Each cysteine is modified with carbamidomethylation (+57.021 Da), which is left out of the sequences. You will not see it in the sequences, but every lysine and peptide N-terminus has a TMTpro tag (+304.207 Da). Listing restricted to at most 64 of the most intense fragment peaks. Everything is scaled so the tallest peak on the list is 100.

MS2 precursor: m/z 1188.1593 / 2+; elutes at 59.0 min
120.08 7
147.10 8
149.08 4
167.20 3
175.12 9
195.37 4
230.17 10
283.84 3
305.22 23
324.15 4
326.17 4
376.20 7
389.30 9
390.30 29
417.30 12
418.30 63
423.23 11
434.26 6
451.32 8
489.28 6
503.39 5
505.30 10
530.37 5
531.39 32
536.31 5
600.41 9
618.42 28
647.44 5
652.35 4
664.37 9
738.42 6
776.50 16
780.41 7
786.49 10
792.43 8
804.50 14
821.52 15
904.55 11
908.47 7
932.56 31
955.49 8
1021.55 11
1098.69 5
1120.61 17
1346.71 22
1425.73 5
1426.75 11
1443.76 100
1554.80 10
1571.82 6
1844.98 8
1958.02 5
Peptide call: IISWQPPEVIQQYLSGGR (confidence 0.99)
Mods: only the fixed ones; Chemical formula: C103[13C]7H172N26[15N]2O30; Calculated mass: 2374.2970 Da; Error: +3.0 ppm; Intensity explained: 77%; Cleavages seen: 14 of 17; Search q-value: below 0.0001; Source protein: SEC14-like protein 2 (Sec14l2, Q99J08); Species: Mus musculus
Peaks accounted for:
m/z 1443.76: y13
m/z 418.30: b1
m/z 531.39: b2
m/z 932.56: b5
m/z 390.30: a1
m/z 618.42: b3
m/z 305.22: tag ion
m/z 1346.71: y12
m/z 1120.61: y10
m/z 776.50: a4
m/z 804.50: b4
m/z 1021.55: y9
m/z 1426.75: y13-NH3
m/z 423.23: internal PPEV
m/z 786.49: b4-H2O
m/z 1554.80: y14-NH3
m/z 175.12: y1
m/z 600.41: b3-H2O
m/z 664.37: internal PPEVIQ
m/z 908.47: y8
m/z 376.20: y4
m/z 780.41: y7
m/z 1571.82: y14
m/z 489.28: y5
m/z 536.31: internal PPEVI
m/z 1425.73: y13-H2O
m/z 1958.02: y17
m/z 503.39: a2
m/z 652.35: y6
m/z 326.17: internal PEV

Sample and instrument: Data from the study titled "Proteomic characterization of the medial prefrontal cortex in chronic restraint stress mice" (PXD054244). The material is from Mus musculus. Sample details: material: medial prefrontal cortex. The protease used was trypsin. Acquired on Orbitrap Fusion Lumos.